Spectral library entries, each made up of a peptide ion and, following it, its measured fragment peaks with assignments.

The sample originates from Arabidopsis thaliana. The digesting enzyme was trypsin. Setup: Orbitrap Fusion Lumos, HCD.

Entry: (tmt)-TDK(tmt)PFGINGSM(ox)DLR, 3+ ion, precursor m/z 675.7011
158.093 3 y1-NH3
175.119 11 y1
178.312 23
230.171 20 tag ion
248.181 3
271.177 4 y2-NH3
288.203 100 y2
331.219 4 b1
376.277 5
402.256 11 b3 2+
446.246 24 b2
510.320 4
524.318 5 b5 2+
552.828 12 b6 2+
595.373 12
608.872 3
609.370 15 b7 2+
618.379 5
630.322 16 y6-CH4SO
640.368 4
644.689 2
645.026 6
645.687 4
648.694 4
649.026 6
654.026 4
654.361 10
654.696 99
666.392 4 b8 2+
666.884 49
670.026 27 precursor-NH3 3+
695.393 4
738.911 5
745.350 6
747.929 3
758.922 7
772.408 2
781.916 3 y12-NH3 2+
788.942 3
791.336 3 y7-NH3
801.947 3
803.504 3 b3
828.937 4
837.440 5
837.942 45
855.437 4
860.936 10 b12-NH3 2+
861.437 12 b12-NH3 2+ M+1
887.520 3
894.475 3
902.481 3
902.978 15
915.456 3
925.472 3
925.970 5
1159.575 4
1174.637 3
1175.636 5
1191.683 4
1192.682 8
1195.685 4
1217.732 2 b7
1229.641 3
1517.742 3
Certainty: 0.99

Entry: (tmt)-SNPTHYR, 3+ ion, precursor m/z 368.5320
110.071 40 Imm-H
112.087 6 Imm-R-NH3
115.087 3
116.071 6
121.990 4
136.076 11 Imm-Y
149.045 5
158.093 14 y1-NH3
167.056 7
171.113 8
175.119 53 y1
176.160 3
178.311 8
188.160 3
206.093 6
221.104 4 internal-TH-H2O
230.170 37 tag ion
238.124 12 y3 2+
239.114 6 internal-TH
241.130 4
242.142 7
243.117 4
248.181 3
273.135 13 internal-HY-CO
273.213 5
283.661 9
284.650 3
289.208 11 a1
292.174 5
294.681 3
299.062 8
299.192 6
301.130 13 internal-HY
301.208 10
316.219 4
317.203 39 b1
321.156 9 y2-NH3
334.229 8
336.224 90
338.183 38 y2
344.214 3
360.245 4
376.276 10
386.224 15
386.297 17
403.251 31 a2
413.235 8 b2-H2O
414.219 4 b2-NH3
414.292 13
430.243 4
431.245 100 b2
432.226 5
440.204 4
458.215 11 y3-NH3
475.241 48 y3
497.329 5
513.315 5
514.315 13
517.322 6
558.279 3 y4-H2O
576.289 17 y4
586.273 4
611.334 4 b4-H2O
673.340 4 y5
Certainty: 0.99

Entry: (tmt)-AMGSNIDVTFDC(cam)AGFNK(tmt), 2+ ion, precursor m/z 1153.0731
176.160 4
178.307 10
188.160 7
230.171 100 tag ion
273.213 15 a1
287.192 9
301.208 30 b1
313.244 4
376.277 29 y1
404.254 7 a2
427.288 14
432.249 22 b2
433.298 11
455.283 20
489.271 12 b3
490.320 23 y2
504.336 10
548.308 6 a4
576.303 12 b4
633.379 19
637.389 10 y3
662.351 8 a5
665.419 7
690.346 39 b5
694.410 25 y4
748.407 8
752.453 10
765.448 11 y5
775.434 9 a6
803.430 16 b6
837.542 4
861.490 12
865.537 9
918.457 69 b7
925.479 35 y6
936.574 15
976.517 7
1017.526 18 b8
1040.506 12 y7
1047.555 12
1049.660 11
1050.661 13
1074.568 4
1118.574 11 b9
1120.696 11
1121.697 15
1144.565 8 precursor-NH3 2+
1184.614 10
1185.616 14
1187.576 12 y8
1255.649 8
1256.653 11
1258.754 6
1288.622 16 y9
1368.735 4
1369.733 6
1380.669 12 b11
1387.690 11 y10
1440.771 7
1443.812 4
1444.818 7
1502.715 8 y11
1640.891 4
1672.930 4
Certainty: 0.99